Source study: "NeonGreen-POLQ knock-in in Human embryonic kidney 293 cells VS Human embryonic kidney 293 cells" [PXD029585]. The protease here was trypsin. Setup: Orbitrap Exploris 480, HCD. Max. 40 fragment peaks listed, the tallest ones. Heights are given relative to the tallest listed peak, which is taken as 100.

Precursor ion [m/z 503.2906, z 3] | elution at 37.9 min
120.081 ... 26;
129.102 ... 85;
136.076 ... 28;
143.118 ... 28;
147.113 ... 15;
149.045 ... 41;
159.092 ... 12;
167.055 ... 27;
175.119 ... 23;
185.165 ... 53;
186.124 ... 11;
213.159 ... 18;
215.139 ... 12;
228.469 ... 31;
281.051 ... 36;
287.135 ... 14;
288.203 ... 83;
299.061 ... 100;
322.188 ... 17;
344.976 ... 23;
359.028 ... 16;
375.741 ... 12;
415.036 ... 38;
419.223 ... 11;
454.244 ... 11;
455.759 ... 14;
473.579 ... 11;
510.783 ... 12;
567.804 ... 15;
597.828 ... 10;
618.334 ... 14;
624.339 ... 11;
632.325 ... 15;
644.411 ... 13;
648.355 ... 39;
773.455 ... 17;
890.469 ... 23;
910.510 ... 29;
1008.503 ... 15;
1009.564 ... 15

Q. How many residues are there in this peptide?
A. Peptide length = 13 residues.

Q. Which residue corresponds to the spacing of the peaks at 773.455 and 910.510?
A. The gap is 137.055, which matches histidine (H), residue mass 137.059.

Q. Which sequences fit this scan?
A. VLTGQVHELKDLR (99%)

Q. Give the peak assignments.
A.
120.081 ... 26 none;
129.102 ... 85 none;
136.076 ... 28 none;
143.118 ... 28 none;
147.113 ... 15 none;
149.045 ... 41 none;
159.092 ... 12 none;
167.055 ... 27 none;
175.119 ... 23 y1;
185.165 ... 53 a2;
186.124 ... 11 none;
213.159 ... 18 b2;
215.139 ... 12 none;
228.469 ... 31 none;
281.051 ... 36 none;
287.135 ... 14 int. TGQ;
288.203 ... 83 y2;
299.061 ... 100 none;
322.188 ... 17 none;
344.976 ... 23 none;
359.028 ... 16 none;
375.741 ... 12 none;
415.036 ... 38 none;
419.223 ... 11 none;
454.244 ... 11 none;
455.759 ... 14 y7 2+;
473.579 ... 11 none;
510.783 ... 12 none;
567.804 ... 15 none;
597.828 ... 10 y10 2+;
618.334 ... 14 none;
624.339 ... 11 none;
632.325 ... 15 none;
644.411 ... 13 y5;
648.355 ... 39 y11 2+;
773.455 ... 17 y6;
890.469 ... 23 none;
910.510 ... 29 y7;
1008.503 ... 15 none;
1009.564 ... 15 y8

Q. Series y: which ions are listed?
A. y1, y2, y5, y6, y7, y8, y10 and y11.